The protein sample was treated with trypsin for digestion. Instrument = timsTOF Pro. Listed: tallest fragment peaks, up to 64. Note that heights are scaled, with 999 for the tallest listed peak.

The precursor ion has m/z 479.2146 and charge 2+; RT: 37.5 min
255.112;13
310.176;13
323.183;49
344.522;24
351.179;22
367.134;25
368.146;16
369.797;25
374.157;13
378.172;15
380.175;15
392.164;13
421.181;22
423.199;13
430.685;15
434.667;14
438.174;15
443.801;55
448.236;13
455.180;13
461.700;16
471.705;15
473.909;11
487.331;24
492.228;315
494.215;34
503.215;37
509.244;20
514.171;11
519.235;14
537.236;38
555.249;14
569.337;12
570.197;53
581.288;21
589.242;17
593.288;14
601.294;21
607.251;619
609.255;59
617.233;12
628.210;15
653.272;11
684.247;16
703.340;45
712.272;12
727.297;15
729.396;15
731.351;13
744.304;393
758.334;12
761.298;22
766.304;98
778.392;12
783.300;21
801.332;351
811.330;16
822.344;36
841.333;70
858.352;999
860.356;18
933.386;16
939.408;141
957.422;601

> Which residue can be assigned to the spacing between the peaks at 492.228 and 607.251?
The residue mass of aspartate (D) is 115.027, which matches the gap of 115.023.

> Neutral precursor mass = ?
The m/z less the proton mass (1.00728), all multiplied by 2, is 956.415 Da.

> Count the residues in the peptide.
Residue count: 9.

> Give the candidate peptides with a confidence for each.
VGGHDAMDR
Assignment confidence: 0.99

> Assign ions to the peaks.
a4+ (323.183), b4+ (351.179), int. GGHD (367.134), b8++ (392.164), y3+ (421.181), y4+ (492.228), a6+ (509.244), b6-H2O+ (519.235), b6+ (537.236), y5-H2O+ (589.242), y5+ (607.251), y6-NH3+ (727.297), y6+ (744.304), b8+ (783.300), y7+ (801.332), y8-NH3+ (841.333), y8+ (858.352), prec+ (957.422)